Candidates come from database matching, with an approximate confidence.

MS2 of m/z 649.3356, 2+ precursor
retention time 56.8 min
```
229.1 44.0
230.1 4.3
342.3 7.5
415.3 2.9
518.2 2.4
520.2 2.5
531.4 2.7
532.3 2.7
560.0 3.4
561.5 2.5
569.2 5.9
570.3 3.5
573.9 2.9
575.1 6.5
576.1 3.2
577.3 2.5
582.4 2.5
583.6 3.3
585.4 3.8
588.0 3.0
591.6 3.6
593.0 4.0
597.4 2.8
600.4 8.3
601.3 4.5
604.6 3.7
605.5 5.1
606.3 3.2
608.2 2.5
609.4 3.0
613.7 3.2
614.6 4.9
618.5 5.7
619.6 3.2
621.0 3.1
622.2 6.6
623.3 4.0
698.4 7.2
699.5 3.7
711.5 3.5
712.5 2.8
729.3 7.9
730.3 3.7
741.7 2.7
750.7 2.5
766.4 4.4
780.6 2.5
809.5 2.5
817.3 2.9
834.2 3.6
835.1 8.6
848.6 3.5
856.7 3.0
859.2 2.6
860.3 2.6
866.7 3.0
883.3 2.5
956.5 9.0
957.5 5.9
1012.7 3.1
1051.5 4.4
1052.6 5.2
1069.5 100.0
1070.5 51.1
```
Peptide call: GVEEGQEQVIPI
Estimated confidence: 99%
Error: +0.4 ppm; Intensity explained: 60%; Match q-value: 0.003; Cleavage: one end was not made by the enzyme
Fragment ions: 1069.5 [b10], 1070.5 [b10 13C], 229.1 [y2], 956.5 [b9], 600.4 [b6], 729.3 [b7], 342.3 [y3], 698.4 [y6], 957.5 [b9 13C], 1051.5 [b10-H2O], 699.5 [y6 13C], 730.3 [b7 13C], 1012.7 [y9], 415.3 [b4], 582.4 [b6-H2O], 809.5 [y7-NH3]

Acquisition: Experimental condition: organism: Mus musculus gut microbiota; material: stool; treatment: 15N-labelled diet; mixture: labelled sample plus unlabelled day 0 reference. Digestion was done with trypsin. The instrument was LTQ Orbitrap Elite, and the fragmentation method was CID. Expect fragment mass errors of up to 0.5 m/z.